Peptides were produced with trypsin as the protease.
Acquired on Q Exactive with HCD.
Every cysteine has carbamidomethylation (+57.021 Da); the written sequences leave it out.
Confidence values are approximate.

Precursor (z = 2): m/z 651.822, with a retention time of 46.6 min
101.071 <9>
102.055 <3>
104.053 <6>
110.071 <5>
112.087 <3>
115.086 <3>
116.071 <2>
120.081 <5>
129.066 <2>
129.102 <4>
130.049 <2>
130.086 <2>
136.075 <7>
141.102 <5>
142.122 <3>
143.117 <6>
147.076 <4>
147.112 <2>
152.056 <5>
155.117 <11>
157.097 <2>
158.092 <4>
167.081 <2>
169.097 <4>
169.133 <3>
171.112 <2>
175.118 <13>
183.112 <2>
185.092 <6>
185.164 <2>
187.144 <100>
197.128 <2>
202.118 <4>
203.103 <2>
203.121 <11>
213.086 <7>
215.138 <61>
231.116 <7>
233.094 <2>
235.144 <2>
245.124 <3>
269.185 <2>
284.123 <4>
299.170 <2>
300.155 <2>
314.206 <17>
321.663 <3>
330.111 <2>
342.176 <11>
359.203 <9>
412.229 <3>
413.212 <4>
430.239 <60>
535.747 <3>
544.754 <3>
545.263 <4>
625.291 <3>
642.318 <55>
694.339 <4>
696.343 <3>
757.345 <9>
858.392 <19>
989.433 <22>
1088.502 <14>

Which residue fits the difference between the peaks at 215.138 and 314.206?
It works out to 99.068, which fits valine (V) (residue mass 99.068).

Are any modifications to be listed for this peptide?
No modification to report.

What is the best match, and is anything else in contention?
TLVMTDPDAPSR (confidence 0.99)

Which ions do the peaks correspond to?
- imm(M), 104.053
- imm(R-NH3), 112.087
- int AP-CO, 141.102
- int PS-CO, 157.097
- y1-NH3, 158.092
- int PS-H2O, 167.081
- int AP, 169.097
- y1, 175.118
- int PS, 185.092
- a2, 187.144
- b2-H2O, 197.128
- int VM-CO, 203.121
- int DP, 213.086
- b2, 215.138
- int VM, 231.116
- int MT, 233.094
- y2-NH3, 245.124
- int PDA, 284.123
- b3, 314.206
- y6^2, 321.663
- y3-NH3, 342.176
- y3, 359.203
- y4-H2O, 412.229
- y4-NH3, 413.212
- y4, 430.239
- y10-H2O^2, 535.747
- y10^2, 544.754
- y5, 545.263
- y6-NH3, 625.291
- y6, 642.318
- y7, 757.345
- y8, 858.392
- y9, 989.433
- y10, 1088.502

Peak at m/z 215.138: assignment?
The m/z 215.138 peak is b2, meaning the first 2 residues (TL), charge 1+.

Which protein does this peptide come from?
Bm3952, isoform b (Bm1_41005, A0A0H5SCA5), residues 108 to 119.